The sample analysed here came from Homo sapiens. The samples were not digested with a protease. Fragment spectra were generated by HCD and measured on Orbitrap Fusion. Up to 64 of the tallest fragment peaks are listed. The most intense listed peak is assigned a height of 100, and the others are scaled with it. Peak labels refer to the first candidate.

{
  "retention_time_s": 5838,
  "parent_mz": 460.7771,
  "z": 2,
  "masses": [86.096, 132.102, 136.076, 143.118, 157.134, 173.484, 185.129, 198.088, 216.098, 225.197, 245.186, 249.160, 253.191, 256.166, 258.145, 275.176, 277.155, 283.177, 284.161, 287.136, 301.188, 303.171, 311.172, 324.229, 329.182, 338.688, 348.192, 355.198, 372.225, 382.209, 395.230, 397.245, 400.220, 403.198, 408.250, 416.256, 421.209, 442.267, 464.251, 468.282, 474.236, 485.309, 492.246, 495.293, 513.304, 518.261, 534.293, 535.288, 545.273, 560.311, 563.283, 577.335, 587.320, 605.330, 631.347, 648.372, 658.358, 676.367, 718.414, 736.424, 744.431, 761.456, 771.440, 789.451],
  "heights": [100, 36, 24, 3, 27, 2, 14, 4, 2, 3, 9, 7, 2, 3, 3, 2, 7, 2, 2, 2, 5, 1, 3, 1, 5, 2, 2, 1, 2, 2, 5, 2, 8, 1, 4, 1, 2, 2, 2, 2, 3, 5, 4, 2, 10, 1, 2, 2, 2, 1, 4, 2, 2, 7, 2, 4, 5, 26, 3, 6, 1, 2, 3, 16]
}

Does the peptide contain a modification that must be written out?
Modifications to report: none.

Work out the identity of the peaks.
  132.102 y1
  245.186 y2
  408.250 y3
  736.424 y7
  185.129 b2
  256.166 b3
  400.220 b5
  513.304 b6
  676.367 b7
  789.451 b8
  718.414 y7-H2O
  382.209 b5-H2O
  495.293 b6-H2O
  658.358 b7-H2O
  771.440 b8-H2O
  157.134 a2
  372.225 a5
  485.309 a6
  648.372 a7
  761.456 a8
  198.088 ASG-H2O internal
  216.098 ASG internal
  249.160 IY-CO internal
  258.145 SGI internal
  277.155 IY internal
  329.182 IASG internal
  421.209 SGIY internal
  86.096 Imm-L/I
  136.076 Imm-Y

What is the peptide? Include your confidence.
AIASGIYLL 0.95